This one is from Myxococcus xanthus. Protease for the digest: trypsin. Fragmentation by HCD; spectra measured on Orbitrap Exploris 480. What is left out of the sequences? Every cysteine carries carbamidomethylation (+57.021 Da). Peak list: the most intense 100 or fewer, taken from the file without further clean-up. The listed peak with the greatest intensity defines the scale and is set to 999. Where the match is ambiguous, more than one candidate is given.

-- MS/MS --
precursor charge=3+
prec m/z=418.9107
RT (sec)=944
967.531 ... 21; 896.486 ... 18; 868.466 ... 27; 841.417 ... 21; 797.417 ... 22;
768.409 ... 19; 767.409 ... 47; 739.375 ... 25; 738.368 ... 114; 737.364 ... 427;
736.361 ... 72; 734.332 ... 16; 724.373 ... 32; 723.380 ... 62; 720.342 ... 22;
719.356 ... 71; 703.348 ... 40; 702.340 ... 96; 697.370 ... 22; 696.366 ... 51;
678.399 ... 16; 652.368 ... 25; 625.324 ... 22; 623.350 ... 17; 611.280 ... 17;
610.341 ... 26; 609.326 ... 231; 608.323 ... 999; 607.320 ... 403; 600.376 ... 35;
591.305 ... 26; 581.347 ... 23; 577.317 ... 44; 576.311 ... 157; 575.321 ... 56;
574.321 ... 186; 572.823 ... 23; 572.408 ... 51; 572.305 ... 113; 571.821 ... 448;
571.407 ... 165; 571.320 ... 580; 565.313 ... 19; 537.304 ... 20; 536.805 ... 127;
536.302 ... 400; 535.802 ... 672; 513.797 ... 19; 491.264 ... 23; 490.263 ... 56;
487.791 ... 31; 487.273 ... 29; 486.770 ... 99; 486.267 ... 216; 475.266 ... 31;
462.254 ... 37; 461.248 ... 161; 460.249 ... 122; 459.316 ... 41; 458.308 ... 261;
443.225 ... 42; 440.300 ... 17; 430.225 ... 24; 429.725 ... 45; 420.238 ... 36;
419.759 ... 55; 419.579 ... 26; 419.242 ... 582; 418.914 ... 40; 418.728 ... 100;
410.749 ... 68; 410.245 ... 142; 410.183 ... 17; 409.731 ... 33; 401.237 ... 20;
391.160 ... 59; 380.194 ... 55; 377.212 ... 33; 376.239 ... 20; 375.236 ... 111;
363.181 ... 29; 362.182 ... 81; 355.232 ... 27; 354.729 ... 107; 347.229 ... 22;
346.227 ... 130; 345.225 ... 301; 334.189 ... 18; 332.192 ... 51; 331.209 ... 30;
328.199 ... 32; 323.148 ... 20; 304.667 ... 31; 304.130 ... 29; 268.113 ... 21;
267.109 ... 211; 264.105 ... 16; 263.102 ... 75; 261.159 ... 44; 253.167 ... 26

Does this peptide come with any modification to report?
None.

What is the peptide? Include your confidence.
LAVIRPDDTVR (confidence 99%)

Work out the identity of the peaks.
375.236 y3; 490.263 y4; 702.340 y6; 429.725 y7++; 486.267 y8++; 535.802 y9++; 571.320 y10++; 841.417 y7-NH3; 440.300 internal AVIR; 376.239 y3 13C; 430.225 y7++ 13C; 486.770 y8++ 13C; 487.273 y8++ 13C2; 491.264 y4 13C; 536.302 y9++ 13C; 536.805 y9++ 13C2; 537.304 y9++ 13C3; 571.821 y10++ 13C; 703.348 y6 13C

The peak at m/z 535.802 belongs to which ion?
Assignment for m/z 535.802: y9++, i.e. the last 9 residues (VIRPDDTVR), charge 2+.

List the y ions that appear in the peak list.
y3, y4, y6, y7, y8, y9 and y10.